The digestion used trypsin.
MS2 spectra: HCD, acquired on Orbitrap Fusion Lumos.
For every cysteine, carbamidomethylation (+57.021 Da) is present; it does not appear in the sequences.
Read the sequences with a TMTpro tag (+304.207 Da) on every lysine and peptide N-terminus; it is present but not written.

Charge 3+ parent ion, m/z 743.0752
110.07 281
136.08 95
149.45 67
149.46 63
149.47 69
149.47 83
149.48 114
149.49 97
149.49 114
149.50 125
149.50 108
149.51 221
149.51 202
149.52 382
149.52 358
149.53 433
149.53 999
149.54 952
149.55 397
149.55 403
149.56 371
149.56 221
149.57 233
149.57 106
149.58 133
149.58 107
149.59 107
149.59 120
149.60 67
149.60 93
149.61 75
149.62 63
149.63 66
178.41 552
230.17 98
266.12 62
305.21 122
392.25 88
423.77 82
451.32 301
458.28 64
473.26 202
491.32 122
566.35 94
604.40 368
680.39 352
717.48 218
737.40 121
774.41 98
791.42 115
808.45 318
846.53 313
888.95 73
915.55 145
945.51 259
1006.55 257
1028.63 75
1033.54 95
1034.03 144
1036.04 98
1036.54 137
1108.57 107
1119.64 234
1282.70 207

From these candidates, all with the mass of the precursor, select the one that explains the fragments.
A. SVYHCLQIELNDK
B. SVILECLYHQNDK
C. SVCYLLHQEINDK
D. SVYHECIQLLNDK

B, namely SVILECLYHQNDK.

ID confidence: secure, 99%
Peak annotations: y1 = 451.32; y2 = 566.35; y3 = 680.39; y4 = 808.45; y5 = 945.51; y5^2+ = 473.26; y6 = 1108.57; b1 = 392.25; b2 = 491.32; b3 = 604.40; b4 = 717.48; b5 = 846.53; b6 = 1006.55; b7 = 1119.64; b8 = 1282.70; b10^2+ = 774.41; b12^2+ = 888.95; y4-NH3 = 791.42; p-NH3^3+ = 737.40; Imm-H = 110.07; Imm-Y = 136.08; intact tag = 305.21